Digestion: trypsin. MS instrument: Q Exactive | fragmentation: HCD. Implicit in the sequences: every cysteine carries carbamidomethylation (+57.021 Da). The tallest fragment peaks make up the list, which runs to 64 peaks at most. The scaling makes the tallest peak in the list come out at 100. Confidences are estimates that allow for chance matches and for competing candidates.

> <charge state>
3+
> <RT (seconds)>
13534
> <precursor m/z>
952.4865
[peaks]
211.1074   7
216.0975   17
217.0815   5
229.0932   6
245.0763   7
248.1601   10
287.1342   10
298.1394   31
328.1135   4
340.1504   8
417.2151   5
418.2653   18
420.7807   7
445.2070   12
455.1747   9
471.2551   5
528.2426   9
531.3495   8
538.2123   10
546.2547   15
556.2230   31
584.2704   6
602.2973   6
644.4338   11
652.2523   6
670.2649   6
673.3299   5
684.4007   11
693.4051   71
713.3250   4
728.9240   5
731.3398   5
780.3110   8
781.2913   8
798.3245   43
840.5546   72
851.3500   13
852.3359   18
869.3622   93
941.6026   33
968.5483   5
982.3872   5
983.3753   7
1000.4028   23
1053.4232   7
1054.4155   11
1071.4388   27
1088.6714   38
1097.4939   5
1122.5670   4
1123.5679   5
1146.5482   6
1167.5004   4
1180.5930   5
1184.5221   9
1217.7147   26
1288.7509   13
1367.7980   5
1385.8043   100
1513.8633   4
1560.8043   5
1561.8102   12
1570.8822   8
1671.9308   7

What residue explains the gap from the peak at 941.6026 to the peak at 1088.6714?
Gap of 147.0688 observed, consistent with residue mass 147.0684 for phenylalanine (F).

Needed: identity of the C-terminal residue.
That is lysine (K).

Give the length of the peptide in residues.
Peptide length = 28 residues.

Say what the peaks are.
248.1601  y2 +TK
418.2653  y4 +GI
531.3495  y5 +L
644.4338  y6 +L
840.5546  y8 +PV
420.7807  y8^2+
941.6026  y9 +T
1088.6714  y10 +F
1217.7147  y11 +E
1288.7509  y12 +A
1385.8043  y13 +P
693.4051  y13^2+
728.9240  y14^2+ +A
1513.8633  y15 +G
1570.8822  y16 +G
1671.9308  y17 +T
211.1074  b2 +(pyro)-QV
340.1504  b3 +E
455.1747  b4 +D
556.2230  b5 +T
670.2649  b6 +N
798.3245  b7 +Q
869.3622  b8 +A
1000.4028  b9 +M
1071.4388  b10 +A
1184.5221  b11 +I
1367.7980  y13-18
684.4007  y13-18^2+
538.2123  b5-18
652.2523  b6-18
780.3110  b7-18
851.3500  b8-18
852.3359  b8-17
982.3872  b9-18
983.3753  b9-17
1053.4232  b10-18
1054.4155  b10-17
1167.5004  b11-17
216.0975  int(TN)
217.0815  int(DT)
245.0763  int(ED)
287.1342  int(TGGA)
298.1394  int(PAE)
417.2151  int(MAIT)
445.2070  int(PAEF)
546.2547  int(PAEFT)

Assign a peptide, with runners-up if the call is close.
* (pyro)-QVEDTNQAMAITGGAPAEFTPVLLGITK (confidence 0.99)